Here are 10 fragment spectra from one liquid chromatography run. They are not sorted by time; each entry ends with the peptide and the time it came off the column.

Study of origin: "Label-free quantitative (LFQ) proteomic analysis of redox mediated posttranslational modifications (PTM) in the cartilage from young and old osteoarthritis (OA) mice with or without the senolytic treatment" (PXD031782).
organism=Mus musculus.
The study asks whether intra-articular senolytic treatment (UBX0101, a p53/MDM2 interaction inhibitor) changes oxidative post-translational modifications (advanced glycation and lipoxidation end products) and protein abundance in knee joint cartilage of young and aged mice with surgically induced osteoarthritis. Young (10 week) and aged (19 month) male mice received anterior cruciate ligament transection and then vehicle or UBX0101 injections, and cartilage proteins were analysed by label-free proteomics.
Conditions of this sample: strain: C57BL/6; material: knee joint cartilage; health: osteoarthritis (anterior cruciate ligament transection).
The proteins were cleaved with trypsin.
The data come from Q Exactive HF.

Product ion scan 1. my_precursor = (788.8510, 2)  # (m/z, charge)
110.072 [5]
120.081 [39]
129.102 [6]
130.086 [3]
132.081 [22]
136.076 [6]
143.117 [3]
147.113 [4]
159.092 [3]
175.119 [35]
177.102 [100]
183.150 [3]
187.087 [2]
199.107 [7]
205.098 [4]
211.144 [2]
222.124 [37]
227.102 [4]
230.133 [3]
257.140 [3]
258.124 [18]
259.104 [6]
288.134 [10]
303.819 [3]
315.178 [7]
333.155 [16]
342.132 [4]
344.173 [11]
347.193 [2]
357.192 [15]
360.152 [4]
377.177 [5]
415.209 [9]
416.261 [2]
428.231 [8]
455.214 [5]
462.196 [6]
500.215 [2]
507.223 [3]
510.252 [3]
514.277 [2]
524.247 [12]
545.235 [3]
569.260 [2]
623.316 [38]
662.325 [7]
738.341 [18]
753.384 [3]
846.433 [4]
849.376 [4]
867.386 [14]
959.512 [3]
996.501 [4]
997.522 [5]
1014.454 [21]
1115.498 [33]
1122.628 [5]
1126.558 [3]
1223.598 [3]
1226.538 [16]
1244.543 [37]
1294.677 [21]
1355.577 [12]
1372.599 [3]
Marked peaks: y1 +R (175.119), y3 +SD (377.177), y4 +F (524.247), y5 +V (623.316), y6 +D (738.341), y7 +E (867.386), y8 +F (1014.454), y9 +T (1115.498), y10 +E (1244.543), y11 +Q (1372.599), b1 +[Carbamidomethyl]-F (205.098), b2 +Q (333.155), b3 +E (462.196), y3-NH3 (360.152), y4-NH3 (507.223), y7-H2O (849.376), y10-H2O (1226.538), y11-NH3 (1355.577), b4-H2O (545.235), a1 (177.102), imm(F) (120.081)
Top candidate: [Carbamidomethyl]-FQETFEDVFSDR, 90%
Eluted at 63.3 min

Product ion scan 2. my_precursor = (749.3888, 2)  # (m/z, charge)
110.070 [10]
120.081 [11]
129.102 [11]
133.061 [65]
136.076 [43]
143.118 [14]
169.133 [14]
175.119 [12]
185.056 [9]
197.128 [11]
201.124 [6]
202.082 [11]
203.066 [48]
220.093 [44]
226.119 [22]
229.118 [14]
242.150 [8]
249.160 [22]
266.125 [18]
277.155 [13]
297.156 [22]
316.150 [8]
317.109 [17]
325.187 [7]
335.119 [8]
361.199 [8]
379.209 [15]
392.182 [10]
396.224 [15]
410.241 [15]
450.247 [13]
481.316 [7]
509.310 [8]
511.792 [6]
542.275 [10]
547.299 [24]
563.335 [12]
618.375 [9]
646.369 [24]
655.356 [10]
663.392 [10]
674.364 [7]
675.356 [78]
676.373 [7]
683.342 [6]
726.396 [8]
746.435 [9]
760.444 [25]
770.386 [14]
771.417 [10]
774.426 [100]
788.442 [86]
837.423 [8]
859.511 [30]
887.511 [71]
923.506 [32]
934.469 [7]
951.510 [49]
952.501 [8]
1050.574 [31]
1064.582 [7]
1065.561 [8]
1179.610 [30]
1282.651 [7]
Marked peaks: y1 +N (133.061), y2 +S (220.093), y3 +D (335.119), b2 +VP (197.128), b3 +Q (325.187), b4 +A (396.224), b5 +I (509.310), b6 +H (646.369), b7 +Q (774.426), b8 +L (887.511), b9 +Y (1050.574), y2-H2O (202.082), y2-NH3 (203.066), y3-H2O (317.109), b12-H2O(2+) (674.364), a2 (169.133), a5 (481.316), a6 (618.375), a7 (746.435), a8 (859.511), internal LD-CO (201.124), internal PQ (226.119), internal LD (229.118), internal QL (242.150), internal LY-CO (249.160), internal HQ (266.125), internal LY (277.155), internal PQA (297.156), internal LDS (316.150), internal IHQ (379.209), internal YLD (392.182), internal PQAI (410.241), internal QAIH (450.247), internal HQLY (542.275), internal PQAIH (547.299), internal PQAIHQ (675.356), imm(H) (110.070), imm(Y) (136.076)
Top candidate: VPQAIHQLYLDSN, 99%
Eluted at 34.3 min

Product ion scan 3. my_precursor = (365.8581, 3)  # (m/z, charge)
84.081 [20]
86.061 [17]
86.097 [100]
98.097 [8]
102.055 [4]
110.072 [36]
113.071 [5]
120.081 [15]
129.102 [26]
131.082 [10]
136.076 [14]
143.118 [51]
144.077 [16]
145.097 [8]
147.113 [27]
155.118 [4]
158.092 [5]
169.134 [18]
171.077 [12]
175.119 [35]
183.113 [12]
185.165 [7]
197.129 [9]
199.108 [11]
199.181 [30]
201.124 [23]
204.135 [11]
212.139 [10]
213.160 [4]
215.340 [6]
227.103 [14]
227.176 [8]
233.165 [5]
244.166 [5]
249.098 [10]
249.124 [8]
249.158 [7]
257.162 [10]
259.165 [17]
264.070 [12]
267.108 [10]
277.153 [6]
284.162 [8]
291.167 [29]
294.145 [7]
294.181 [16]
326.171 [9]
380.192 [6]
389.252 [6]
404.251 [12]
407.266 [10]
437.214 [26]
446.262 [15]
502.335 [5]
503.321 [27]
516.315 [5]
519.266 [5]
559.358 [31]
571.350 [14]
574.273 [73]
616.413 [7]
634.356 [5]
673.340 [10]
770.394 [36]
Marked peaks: y1 +R (175.119), y3 +FD (437.214), y4 +H (574.273), y5 +V (673.340), y6 +P (770.394), b2 +PE (227.103), b3 +V (326.171), y1-NH3 (158.092), a2 (199.108), imm(E) (102.055), imm(H) (110.072), imm(F) (120.081)
Top candidate: PEVPVHFDR, 99%
Eluted at 23.6 min

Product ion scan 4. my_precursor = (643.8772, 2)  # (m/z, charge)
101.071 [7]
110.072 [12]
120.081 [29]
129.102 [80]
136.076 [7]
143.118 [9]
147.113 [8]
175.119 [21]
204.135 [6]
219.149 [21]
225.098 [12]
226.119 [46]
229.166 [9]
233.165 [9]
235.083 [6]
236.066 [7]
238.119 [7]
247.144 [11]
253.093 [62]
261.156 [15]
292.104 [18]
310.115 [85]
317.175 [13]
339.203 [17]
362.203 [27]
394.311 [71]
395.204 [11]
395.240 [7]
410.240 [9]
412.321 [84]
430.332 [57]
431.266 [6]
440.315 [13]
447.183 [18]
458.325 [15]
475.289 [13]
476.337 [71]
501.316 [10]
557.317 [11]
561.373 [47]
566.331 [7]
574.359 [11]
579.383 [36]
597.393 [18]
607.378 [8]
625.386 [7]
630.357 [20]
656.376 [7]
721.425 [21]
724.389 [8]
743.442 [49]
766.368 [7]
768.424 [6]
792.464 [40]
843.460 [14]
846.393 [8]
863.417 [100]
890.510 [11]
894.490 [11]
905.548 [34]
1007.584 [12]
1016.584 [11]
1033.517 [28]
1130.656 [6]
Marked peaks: y1 +K (147.113), y2 +G (204.135), y3 +G (261.156), y4 +T (362.203), y5 +I (475.289), y6 +V (574.359), y7 +F (721.425), y8 +A (792.464), y9 +I (905.548), y11 +PQ (1130.656), b5 (566.331), y10-NH3 (1016.584), y11-NH3(2+) (557.317), a1 (129.102), internal PQI (339.203), internal PQIA (410.240), internal IAFV (431.266), internal PQIAFV (656.376), imm(Q) (101.071), imm(F) (120.081)
Top candidate: [Carbamidomethyl]-VPQIAFVITGGK, 90%
Eluted at 65.6 min

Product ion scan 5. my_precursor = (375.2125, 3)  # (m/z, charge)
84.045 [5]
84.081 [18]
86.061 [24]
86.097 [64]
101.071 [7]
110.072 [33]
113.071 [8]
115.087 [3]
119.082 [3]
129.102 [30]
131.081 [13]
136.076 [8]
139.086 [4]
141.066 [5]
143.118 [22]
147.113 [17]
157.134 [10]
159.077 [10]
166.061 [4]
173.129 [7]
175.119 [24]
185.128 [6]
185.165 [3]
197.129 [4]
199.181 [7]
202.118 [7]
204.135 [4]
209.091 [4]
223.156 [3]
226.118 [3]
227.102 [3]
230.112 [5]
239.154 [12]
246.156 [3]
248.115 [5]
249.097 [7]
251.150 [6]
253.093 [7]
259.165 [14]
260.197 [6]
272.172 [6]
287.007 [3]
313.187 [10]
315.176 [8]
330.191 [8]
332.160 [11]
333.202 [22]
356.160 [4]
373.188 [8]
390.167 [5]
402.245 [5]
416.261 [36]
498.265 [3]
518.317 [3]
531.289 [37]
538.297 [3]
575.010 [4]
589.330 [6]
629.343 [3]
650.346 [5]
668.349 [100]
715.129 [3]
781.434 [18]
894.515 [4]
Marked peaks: y1 +R (175.119), y2 +A (246.156), y4 +GL (416.261), y5 +D (531.289), y6 +H (668.349), y7 +I (781.434), y8 +L (894.515), b1 +[Carbamidomethyl]-T (159.077), b2 +A (230.112), a1 (131.081), a2 (202.118), internal AL-CO (157.134), internal AL (185.128), internal IH-CO (223.156), internal IH (251.150), internal HD (253.093), imm(L/I) (86.097), imm(H) (110.072)
Top candidate: [Carbamidomethyl]-TALIHDGLAR, 85%
Eluted at 20.7 min

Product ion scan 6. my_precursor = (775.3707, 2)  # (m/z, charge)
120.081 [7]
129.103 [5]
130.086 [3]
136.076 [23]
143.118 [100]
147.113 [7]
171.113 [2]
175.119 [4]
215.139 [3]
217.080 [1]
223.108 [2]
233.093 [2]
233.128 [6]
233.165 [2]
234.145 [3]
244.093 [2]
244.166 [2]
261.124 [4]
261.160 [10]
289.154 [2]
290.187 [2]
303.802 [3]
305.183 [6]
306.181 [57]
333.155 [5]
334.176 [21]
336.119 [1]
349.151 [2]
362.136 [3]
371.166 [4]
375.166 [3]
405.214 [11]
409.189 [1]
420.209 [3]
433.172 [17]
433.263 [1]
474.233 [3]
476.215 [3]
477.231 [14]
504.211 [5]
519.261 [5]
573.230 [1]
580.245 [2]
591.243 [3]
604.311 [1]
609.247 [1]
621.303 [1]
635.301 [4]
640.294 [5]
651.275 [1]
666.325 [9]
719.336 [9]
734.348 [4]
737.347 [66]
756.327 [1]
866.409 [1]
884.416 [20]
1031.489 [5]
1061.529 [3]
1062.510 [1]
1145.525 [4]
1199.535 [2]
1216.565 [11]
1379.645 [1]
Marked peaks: y1 +K (147.113), y2 +S (234.145), y3 +A (305.183), y4 +D (420.209), y5 +G (477.231), y6 +Y (640.294), y7 +P (737.347), y8 +F (884.416), y9 +F (1031.489), y10 +N (1145.525), y11 +A (1216.565), b1 +[Carbamidomethyl]-I (171.113), b2 +Y (334.176), b3 +A (405.214), b4 +N (519.261), b5 +F (666.325), y1-H2O (129.103), y1-NH3 (130.086), y7-H2O (719.336), y8-H2O (866.409), y11-NH3 (1199.535), a1 (143.118), a2 (306.181), internal PY-CO (233.128), internal GDA (244.093), internal PY (261.124), internal ANF (333.155), internal YGD (336.119), internal YAN (349.151), internal NFF (409.189), internal PYGD (433.172), internal PYGDA (504.211), internal PYGDAS (591.243), imm(F) (120.081), imm(Y) (136.076)
Top candidate: [Carbamidomethyl]-IYANFFPYGDASK, 90%
Eluted at 42.4 min

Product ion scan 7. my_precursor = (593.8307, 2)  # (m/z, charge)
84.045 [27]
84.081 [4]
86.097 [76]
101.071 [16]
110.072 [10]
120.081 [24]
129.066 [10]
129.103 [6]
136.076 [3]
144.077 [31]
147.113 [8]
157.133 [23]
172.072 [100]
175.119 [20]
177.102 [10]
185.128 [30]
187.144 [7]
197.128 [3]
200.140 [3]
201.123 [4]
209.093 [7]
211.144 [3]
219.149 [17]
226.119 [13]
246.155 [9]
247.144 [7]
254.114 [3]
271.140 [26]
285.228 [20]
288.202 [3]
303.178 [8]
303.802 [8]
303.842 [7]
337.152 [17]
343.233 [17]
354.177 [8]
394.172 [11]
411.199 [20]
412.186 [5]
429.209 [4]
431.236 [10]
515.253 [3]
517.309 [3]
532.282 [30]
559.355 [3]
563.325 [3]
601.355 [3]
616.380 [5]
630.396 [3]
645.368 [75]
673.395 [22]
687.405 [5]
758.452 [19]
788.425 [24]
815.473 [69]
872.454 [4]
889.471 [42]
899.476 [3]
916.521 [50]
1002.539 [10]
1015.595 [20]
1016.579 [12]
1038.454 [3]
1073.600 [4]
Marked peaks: y1 +R (175.119), y2 +A (246.155), y3 +G (303.178), y4 +Q (431.236), y5 +T (532.282), y6 +I (645.368), y7 +I (758.452), y8 +G (815.473), y9 +T (916.521), y10 +V (1015.595), b1 +[Carbamyl]-Q (172.072), b2 +V (271.140), b4 +TG (429.209), y5-NH3 (515.253), b2-NH3 (254.114), b3-H2O (354.177), b4-H2O (411.199), b4-NH3 (412.186), a1 (144.077), internal GA (129.066), internal VT (201.123), imm(Q-NH3) (84.045), imm(L/I) (86.097), imm(Q) (101.071)
Top candidate: [Carbamyl]-QVTGIITQGAR, 90%
Eluted at 33.7 min

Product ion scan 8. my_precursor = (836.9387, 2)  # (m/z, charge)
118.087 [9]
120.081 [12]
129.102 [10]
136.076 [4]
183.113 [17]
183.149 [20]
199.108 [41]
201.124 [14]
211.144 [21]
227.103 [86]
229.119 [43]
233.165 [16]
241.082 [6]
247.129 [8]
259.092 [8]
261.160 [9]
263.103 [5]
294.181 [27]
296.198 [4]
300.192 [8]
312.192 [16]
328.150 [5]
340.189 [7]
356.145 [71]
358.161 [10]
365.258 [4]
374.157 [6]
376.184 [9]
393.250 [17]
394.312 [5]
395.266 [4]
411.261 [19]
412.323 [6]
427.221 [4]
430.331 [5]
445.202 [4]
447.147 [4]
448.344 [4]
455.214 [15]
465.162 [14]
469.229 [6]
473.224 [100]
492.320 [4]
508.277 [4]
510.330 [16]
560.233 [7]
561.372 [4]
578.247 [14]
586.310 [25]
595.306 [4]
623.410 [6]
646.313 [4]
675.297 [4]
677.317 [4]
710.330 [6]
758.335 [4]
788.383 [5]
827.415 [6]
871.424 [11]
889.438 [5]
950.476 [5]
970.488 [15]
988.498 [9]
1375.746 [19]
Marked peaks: y1 +V (118.087), y2 +E (247.129), y4 +PE (473.224), y5 +L (586.310), b2 +LF (261.160), b3 +D (376.184), b5 +SD (578.247), b6 +P (675.297), b7 +I (788.383), b8 +T (889.438), b9 +V (988.498), y2-H2O (229.119), y3-H2O (358.161), y4-H2O (455.214), b5-H2O (560.233), b8-H2O (871.424), b9-H2O (970.488), a2 (233.165), internal PIT-H2O (294.181), internal TVV (300.192), internal PIT (312.192), internal LPE (340.189), internal PEE (356.145), internal PITV (411.261), internal DPIT (427.221), internal FDSD (465.162), internal LPEE (469.229), internal PITVV (510.330), internal PITVVL (623.410), imm(F) (120.081)
Top candidate: LFDSDPITVVLPEEV, 99%
Eluted at 58.8 min

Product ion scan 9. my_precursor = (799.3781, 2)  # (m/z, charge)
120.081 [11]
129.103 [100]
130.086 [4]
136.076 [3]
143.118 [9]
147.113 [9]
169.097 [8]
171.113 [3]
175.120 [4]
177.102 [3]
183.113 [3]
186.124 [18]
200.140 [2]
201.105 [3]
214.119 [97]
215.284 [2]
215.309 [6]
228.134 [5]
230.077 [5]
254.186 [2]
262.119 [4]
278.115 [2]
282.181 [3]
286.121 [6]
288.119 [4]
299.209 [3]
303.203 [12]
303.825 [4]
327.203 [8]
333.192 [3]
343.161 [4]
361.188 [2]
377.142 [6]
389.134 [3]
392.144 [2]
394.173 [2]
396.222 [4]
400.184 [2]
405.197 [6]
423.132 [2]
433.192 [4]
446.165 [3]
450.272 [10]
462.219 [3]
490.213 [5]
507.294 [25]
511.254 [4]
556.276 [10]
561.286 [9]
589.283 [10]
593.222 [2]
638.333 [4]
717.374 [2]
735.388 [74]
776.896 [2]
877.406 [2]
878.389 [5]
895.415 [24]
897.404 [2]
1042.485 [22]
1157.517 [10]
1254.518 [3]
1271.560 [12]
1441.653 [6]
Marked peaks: y1 +K (147.113), y3 +GV (303.203), y4 +F (450.272), y5 +G (507.294), y6 +M (638.333), y7 +P (735.388), y8 +C[Carbamidomethyl] (895.415), y9 +F (1042.485), y10 +D (1157.517), y11 +N (1271.560), y13 +GI (1441.653), b2 +[Carbamidomethyl]-VG (214.119), b3 +I (327.203), b5 +ND (556.276), y1-NH3 (130.086), y8-NH3 (878.389), y11-NH3 (1254.518), a1 (129.103), a2 (186.124), a3 (299.209), internal GI-CO (143.118), internal GI (171.113), internal IN-CO (200.140), internal IN (228.134), internal ND (230.077), internal GFG (262.119), internal PMG (286.121), internal IND (343.161), internal GFGV (361.188), internal C[Carbamidomethyl]PM (389.134), internal GIND (400.184), internal DFC[Carbamidomethyl] (423.132), internal PMGF (433.192), internal PMGFG (490.213), internal PMGFGV (589.283), imm(F) (120.081)
Top candidate: [Carbamidomethyl]-VGINDFC[Carbamidomethyl]PMGFGVK, 90%
Eluted at 48.2 min

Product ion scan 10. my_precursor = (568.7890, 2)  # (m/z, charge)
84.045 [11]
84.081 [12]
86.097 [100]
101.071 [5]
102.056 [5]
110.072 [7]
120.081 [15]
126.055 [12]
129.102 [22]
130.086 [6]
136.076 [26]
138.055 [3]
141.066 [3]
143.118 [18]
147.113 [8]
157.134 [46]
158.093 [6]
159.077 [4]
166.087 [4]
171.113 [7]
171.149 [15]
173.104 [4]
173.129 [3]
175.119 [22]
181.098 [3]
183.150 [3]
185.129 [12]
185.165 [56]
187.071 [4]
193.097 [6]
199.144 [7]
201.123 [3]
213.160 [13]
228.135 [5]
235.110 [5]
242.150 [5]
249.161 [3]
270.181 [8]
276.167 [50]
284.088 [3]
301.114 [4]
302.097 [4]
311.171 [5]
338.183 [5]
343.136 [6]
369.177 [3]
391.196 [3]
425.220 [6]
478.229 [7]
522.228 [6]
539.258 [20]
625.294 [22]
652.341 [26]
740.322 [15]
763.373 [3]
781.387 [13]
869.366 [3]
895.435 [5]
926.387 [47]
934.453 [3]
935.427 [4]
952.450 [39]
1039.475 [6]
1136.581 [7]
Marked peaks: y1 +R (175.119), y2 +Y (338.183), y3 +S (425.220), y4 +N (539.258), y5 +L (652.341), y6 +E (781.387), y6(2+) (391.196), y7 +N (895.435), y8 +G (952.450), b2 +AL (185.129), b3 +G (242.150), y1-NH3 (158.093), y4-NH3 (522.228), y6-H2O (763.373), y8-NH3 (935.427), a2 (157.134), internal LG-CO (143.118), internal LG (171.113), internal LN (228.135), internal GNE (301.114), internal LNSY (478.229), imm(E-H2O) (84.045), imm(L/I) (86.097), imm(E) (102.056), imm(Y) (136.076)
Top candidate: ALGNELNSYR, 99%
Eluted at 24.4 min